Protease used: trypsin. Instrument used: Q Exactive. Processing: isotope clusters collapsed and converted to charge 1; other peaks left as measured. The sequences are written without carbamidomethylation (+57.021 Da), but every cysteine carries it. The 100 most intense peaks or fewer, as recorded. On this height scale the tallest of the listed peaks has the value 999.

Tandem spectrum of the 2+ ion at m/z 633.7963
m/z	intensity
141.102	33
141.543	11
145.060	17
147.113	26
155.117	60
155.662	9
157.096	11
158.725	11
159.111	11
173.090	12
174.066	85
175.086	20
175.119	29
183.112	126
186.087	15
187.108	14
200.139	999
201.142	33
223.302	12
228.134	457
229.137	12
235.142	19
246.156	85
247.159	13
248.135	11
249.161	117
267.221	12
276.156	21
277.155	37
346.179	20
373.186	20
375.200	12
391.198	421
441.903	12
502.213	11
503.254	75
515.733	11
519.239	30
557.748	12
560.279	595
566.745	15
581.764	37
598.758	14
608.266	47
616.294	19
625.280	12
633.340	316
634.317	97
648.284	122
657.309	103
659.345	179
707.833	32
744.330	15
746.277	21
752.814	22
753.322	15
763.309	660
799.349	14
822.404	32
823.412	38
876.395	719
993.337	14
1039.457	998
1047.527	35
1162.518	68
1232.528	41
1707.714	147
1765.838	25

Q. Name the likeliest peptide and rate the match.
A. NLYIN(+0.98)ENEEK
Assignment confidence: almost certain, 99%
Competing matches: none

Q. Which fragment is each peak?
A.
y1 147.113
a2 200.139
a2 isotope 201.142
b2 228.134
b2 isotope 229.137
int(LY-CO) 249.161
y2 276.156
int(LY) 277.155
b3-H2O 373.186
b3 391.198
y4-NH3 502.213
y4 519.239
prec-NH3 2+ 625.280
y5 648.284
y6-NH3 746.277
y6 763.309
y7 876.395
y8 1039.457

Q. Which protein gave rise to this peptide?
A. Cytosolic carboxypeptidase 1 (ccpp-1, O76373), residues 684 to 693.

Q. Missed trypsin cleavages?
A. Count: 0.

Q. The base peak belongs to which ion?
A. You are looking at a2 at m/z 200.139, which corresponds to the first 2 residues (NL), charge 1+, minus CO.